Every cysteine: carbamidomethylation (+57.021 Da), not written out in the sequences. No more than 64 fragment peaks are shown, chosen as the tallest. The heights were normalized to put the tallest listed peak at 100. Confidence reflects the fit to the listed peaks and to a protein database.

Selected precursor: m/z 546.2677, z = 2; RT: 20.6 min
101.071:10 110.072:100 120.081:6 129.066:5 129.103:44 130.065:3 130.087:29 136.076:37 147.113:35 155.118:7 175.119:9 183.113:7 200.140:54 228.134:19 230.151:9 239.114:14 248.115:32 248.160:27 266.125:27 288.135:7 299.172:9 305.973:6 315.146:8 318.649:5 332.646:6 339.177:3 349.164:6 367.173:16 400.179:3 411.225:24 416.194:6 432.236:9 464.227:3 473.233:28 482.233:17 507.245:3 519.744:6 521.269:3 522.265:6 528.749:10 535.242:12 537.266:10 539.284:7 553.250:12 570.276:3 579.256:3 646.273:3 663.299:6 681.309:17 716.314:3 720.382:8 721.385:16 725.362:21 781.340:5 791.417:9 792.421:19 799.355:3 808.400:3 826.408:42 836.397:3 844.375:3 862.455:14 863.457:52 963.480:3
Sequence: GAHTWQYTK
Probability: 99%
Modifications: none
Error: +1.1 ppm
Species: Clostridioides difficile
Residues the ladder does not order: G1-A2
Peak annotations:
- a2, 101.071
- imm. H, 110.072
- b2, 129.066
- y1-18, 129.103
- y1-17, 130.087
- imm. Y, 136.076
- y1, 147.113
- y2-18, 230.151
- int HT, 239.114
- b3-18, 248.115
- y2, 248.160
- b3, 266.125
- int TW, 288.135
- int WQ, 315.146
- b6-17(2+), 332.646
- a4, 339.177
- b4-18, 349.164
- b4, 367.173
- y3, 411.225
- int TWQ, 416.194
- y7-18(2+), 473.233
- y7(2+), 482.233
- y4-18, 521.269
- b5-18, 535.242
- precursor-18(2+), 537.266
- y4, 539.284
- b5, 553.250
- int TWQY, 579.256
- b6-18, 663.299
- b6, 681.309
- y5, 725.362
- y6-18, 808.400
- y6, 826.408
- b7, 844.375
- y7, 963.480

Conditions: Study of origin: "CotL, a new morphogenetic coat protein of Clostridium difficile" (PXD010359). The material is from Clostridioides difficile 630. Recorded for this sample: strain: 630; material: spores; extract: total spore proteins, urea 8 M. The protease used was trypsin. Fragmentation by HCD; spectra measured on Q Exactive HF.